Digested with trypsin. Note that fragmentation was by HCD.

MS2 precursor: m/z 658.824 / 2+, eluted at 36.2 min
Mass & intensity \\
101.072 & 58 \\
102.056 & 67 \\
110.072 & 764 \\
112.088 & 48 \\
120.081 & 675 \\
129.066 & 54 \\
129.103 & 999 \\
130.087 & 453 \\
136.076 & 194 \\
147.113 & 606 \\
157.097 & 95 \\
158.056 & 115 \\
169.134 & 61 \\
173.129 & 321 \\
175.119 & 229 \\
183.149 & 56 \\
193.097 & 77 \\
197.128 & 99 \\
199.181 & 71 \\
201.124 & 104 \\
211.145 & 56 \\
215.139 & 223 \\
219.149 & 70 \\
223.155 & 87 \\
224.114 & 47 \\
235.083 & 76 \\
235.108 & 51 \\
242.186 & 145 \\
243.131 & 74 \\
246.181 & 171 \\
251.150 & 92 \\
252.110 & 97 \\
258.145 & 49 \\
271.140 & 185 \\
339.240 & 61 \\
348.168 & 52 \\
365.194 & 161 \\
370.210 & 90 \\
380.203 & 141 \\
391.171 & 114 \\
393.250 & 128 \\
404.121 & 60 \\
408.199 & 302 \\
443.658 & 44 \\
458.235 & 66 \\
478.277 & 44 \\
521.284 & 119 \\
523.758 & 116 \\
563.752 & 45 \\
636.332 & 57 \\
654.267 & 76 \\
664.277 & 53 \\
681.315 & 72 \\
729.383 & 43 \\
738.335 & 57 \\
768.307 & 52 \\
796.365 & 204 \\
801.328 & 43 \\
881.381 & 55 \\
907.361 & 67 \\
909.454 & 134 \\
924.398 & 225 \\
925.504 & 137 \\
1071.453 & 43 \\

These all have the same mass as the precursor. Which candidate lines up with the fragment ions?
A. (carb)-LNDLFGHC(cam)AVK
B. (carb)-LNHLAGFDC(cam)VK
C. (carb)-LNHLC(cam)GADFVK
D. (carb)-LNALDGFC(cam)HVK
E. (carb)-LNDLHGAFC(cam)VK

C, which is (carb)-LNHLC(cam)GADFVK. b and y ions that find a matching peak: 6 for A, 10 for B, 14 for C, 6 for D and 6 for E.

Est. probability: 99%
Peak identities: [(147.113, "y(1)"), (246.181, "y(2)"), (393.250, "y(3)"), (636.332, "y(6)"), (796.365, "y(7)"), (909.454, "y(8)"), (523.758, "y(9)²⁺"), (157.097, "b(1)"), (271.140, "b(2)"), (408.199, "b(3)"), (521.284, "b(4)"), (681.315, "b(5)"), (738.335, "b(6)"), (924.398, "b(8)"), (130.087, "y(1)-NH3"), (391.171, "b(3)-NH3"), (129.103, "a(1)"), (380.203, "a(3)"), (101.072, "int(GA-CO)"), (129.066, "int(GA)"), (223.155, "int(HL-CO)"), (224.114, "int(NH-CO)"), (251.150, "int(HL)"), (252.110, "int(NH)"), (365.194, "int(NHL)"), (404.121, "int(C(cam)GAD)"), (110.072, "immonium H"), (120.081, "immonium F")]